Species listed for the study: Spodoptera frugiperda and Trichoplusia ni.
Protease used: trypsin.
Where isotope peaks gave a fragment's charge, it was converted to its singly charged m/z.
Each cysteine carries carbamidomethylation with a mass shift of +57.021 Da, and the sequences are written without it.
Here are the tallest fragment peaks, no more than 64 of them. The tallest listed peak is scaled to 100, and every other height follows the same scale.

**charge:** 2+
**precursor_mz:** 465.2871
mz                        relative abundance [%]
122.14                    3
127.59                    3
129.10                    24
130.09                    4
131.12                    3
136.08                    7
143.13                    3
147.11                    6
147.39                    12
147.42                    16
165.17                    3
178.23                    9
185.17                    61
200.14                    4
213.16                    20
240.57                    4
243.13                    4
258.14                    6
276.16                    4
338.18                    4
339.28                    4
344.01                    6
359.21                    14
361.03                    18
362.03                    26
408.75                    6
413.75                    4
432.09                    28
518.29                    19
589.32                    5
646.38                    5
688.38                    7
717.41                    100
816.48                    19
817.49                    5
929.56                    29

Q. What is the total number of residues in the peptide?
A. 8 residues.

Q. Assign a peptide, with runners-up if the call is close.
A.
* LVAKLEEK - confident

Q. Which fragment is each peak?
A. y1-H2O+ (129.10) | y1-NH3+ (130.09) | y1+ (147.11) | a2+ (185.17) | int AK (200.14) | b2+ (213.16) | int LE (243.13) | y2-H2O+ (258.14) | y2+ (276.16) | y6++ (359.21) | y7++ (408.75) | y4+ (518.29) | y5+ (646.38) | y6+ (717.41) | y7+ (816.48) | prec+ (929.56)

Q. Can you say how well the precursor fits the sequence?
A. Calculated m/z: 465.2869; error: +0.3 ppm.

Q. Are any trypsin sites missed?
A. 1 skipped, after K4.

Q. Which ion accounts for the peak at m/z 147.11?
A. m/z 147.11 is due to y1+, that is, the last residue (K), charge 1+.